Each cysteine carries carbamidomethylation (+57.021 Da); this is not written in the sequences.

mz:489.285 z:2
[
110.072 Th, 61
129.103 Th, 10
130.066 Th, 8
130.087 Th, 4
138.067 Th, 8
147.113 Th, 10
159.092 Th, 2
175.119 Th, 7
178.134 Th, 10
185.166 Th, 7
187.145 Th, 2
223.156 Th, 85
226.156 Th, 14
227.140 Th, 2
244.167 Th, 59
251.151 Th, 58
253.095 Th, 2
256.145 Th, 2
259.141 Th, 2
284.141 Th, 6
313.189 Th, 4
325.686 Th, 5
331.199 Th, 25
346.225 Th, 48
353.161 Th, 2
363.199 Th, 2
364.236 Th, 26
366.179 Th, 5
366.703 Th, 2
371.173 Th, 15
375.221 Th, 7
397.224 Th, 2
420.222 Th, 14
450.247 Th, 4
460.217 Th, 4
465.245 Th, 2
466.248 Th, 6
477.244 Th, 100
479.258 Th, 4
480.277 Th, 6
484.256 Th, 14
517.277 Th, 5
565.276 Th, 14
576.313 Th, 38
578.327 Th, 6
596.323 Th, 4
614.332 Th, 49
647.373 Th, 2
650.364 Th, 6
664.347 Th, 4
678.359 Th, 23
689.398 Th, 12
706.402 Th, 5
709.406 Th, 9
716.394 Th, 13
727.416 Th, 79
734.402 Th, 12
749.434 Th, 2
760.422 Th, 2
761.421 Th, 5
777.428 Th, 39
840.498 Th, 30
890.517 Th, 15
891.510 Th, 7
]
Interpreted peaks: y1 (147.113), y2 (244.167), y3 (331.199), y4 (517.277), y4++ (259.141), y5 (614.332), y6 (727.416), y7 (840.498), b2 (251.151), b3 (364.236), b5 (647.373), b6 (734.402), y1-H2O (129.103), y1-NH3 (130.087), y2-H2O (226.156), y2-NH3 (227.140), y3-H2O (313.189), y5-H2O (596.323), y6-H2O (709.406), b3-H2O (346.225), b6-H2O (716.394), a2 (223.156), a6 (706.402), p-H2O++ (480.277), PW-CO internal (256.145), PW internal (284.141), PWS-H2O internal (353.161), PWS internal (371.173), LPW internal (397.224), LPWS internal (484.256), imm H (110.072), imm W (159.092)
Matches: {"HILPWSPK": "firm, 99%"}
Modifications: none
Theoretical neutral mass: 976.5494 Da
Share of listed intensity explained: 64%
From protein: Pancreatic triacylglycerol lipase (PNLIP, P16233)
Residues: 42-49

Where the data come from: The material is from Homo sapiens. Frag. method: HCD.